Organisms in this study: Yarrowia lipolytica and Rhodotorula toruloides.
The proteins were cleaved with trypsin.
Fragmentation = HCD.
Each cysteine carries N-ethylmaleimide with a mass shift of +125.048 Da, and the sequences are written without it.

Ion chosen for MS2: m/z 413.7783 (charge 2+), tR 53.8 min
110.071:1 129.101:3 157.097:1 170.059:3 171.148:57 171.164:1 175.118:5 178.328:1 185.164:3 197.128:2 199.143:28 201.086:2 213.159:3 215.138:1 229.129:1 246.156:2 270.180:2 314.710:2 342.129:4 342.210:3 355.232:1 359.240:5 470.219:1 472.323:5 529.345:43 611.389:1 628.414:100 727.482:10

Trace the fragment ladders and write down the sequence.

The precursor appears at m/z 413.7783 with charge 2+; its neutral mass is 825.542 Da.

The y ions, taken from the C-terminus, build up from water plus a proton (19.018):
y1 175.118: +156.100 = R
y2 246.156: +71.038 = A
y3 359.240: +113.084 = L/I
y4 472.323: +113.083 = L/I
y5 529.345: +57.022 = G
y6 628.414: +99.069 = V
y7 727.482: +99.068 = V
Beyond the last y ion, up to the whole peptide (MH+): 99.07 = V

b series, N-terminal residue first, counted from a proton (1.007):
b2 199.143: +198.136 = a gap consistent with V + V
b? 355.232: +156.089 = possibly R, or G + V (order not shown)

Record: peptide VVVGLLAR, matched; mass 825.544 Da, calculated. The ladders do not distinguish L from I.

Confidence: 0.99
What each peak is:
mz,ion
129.10,internal-VG-CO
157.10,internal-VG
171.15,a2
175.12,y1
199.14,b2
229.13,y2-NH3
246.16,y2
270.18,internal-VGL
314.71,y6++
342.21,y3-NH3
355.23,b4
359.24,y3
472.32,y4
529.35,y5
611.39,y6-NH3
628.41,y6
727.48,y7